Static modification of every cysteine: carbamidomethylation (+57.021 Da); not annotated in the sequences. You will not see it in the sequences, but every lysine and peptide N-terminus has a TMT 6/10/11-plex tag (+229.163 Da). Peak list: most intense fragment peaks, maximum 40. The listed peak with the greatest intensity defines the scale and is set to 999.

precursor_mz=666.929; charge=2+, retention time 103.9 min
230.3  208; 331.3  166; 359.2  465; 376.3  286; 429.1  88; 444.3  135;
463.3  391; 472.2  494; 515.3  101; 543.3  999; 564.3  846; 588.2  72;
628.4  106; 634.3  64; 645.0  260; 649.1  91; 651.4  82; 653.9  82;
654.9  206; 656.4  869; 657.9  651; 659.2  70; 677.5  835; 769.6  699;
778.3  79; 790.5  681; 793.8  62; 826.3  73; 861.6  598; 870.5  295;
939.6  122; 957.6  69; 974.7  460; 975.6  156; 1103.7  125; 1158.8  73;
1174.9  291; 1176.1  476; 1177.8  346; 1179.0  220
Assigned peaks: 376.3 = y_1 +K, 463.3 = y_2 +S, 564.3 = y_3 +T, 677.5 = y_4 +L, 790.5 = y_5 +I, 861.6 = y_6 +A, 974.7 = y_7 +L, 359.2 = b_1 +E, 472.2 = b_2 +L, 543.3 = b_3 +A, 656.4 = b_4 +I, 769.6 = b_5 +L, 870.5 = b_6 +T, 939.6 = b_7-18, 331.3 = a_1, 444.3 = a_2, 515.3 = a_3, 657.9 = parent-18^2, 975.6 = y_7 M+1
Peptide: ELAILTSK
Estimated confidence: firm
Chemical formula: C55[13C]8H111N11[15N]2O17 | Theoretical neutral mass: 1331.8430 Da | Intensity explained: 75% | Cleavages seen: 7 of 7 | Protein's organism: Paratrimastix pyriformis | Stretches of unproven order: none

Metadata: The sample was prepared from Paratrimastix pyriformis. Sample details: material: cells; tmt channels: differential centrifugation subcellular fractions (LOPIT). Digestion enzyme: trypsin. Fragmentation: CID; instrument: Orbitrap Fusion. MS2 resolution: low (0.5 m/z tolerance).